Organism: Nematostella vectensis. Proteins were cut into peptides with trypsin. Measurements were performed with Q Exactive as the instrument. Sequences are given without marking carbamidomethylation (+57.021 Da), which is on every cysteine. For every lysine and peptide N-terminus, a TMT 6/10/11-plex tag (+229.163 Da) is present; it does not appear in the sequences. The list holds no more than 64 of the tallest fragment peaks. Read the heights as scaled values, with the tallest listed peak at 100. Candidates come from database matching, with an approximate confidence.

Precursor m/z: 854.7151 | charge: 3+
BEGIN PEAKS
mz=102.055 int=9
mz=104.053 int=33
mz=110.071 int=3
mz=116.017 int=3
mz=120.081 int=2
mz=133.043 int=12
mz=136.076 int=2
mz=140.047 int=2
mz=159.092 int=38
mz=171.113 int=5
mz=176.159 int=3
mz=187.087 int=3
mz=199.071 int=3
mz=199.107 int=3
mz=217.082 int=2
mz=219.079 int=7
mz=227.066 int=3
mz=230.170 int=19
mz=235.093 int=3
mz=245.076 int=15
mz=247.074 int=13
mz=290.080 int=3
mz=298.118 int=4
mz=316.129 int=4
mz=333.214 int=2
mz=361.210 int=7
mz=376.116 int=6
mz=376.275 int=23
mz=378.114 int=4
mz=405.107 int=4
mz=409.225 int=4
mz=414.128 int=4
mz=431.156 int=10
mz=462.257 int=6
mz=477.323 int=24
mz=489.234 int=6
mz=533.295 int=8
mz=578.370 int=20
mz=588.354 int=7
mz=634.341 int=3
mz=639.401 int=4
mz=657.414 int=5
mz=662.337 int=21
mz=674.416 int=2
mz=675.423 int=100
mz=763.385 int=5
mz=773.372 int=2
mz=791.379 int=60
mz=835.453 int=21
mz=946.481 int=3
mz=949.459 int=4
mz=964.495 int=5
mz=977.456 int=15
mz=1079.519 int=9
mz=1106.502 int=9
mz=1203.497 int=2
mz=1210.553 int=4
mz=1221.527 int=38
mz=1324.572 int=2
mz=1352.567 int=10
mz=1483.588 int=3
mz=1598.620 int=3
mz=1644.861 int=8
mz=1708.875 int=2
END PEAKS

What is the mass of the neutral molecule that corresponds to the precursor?
The neutral mass is 2561.123 Da, from (m/z − 1.00728) × 3.

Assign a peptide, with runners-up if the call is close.
MTAEEWEDMMDECPTTK
Probability correct: 99%

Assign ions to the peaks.
102.06,imm. E
104.05,imm. M
133.04,imm. C(cam)
159.09,imm. W
171.11,internal-PT-CO
199.11,internal-PT
217.08,internal-ED-CO
219.08,internal-DM-CO
227.07,internal-ED-H2O
230.17,tag ion
245.08,internal-ED
247.07,internal-DM
290.08,internal-EC
298.12,internal-EW-H2O
316.13,internal-EW
333.21,a1
361.21,b1
376.12,internal-EDM
376.28,y1
378.11,internal-DMM
405.11,internal-DEC
409.23,y5-H2O++
431.16,internal-WED
462.26,b2
477.32,y2
533.30,b3
578.37,y3
634.34,a4
657.41,y4-H2O
662.34,b4
675.42,y4
763.39,a5
773.37,b5-H2O
791.38,b5
835.45,y5
946.48,y6-H2O
949.46,a6
964.50,y6
977.46,b6
1079.52,y7
1106.50,b7
1210.55,y8
1221.53,b8
1324.57,y9-NH3
1352.57,b9
1598.62,b11

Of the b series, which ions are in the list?
b1, b2, b3, b4, b5, b6, b7, b8, b9 and b11.

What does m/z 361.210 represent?
m/z 361.210 is assigned as b1, that is, the first residue (M), charge 1+.

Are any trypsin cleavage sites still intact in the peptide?
No, none.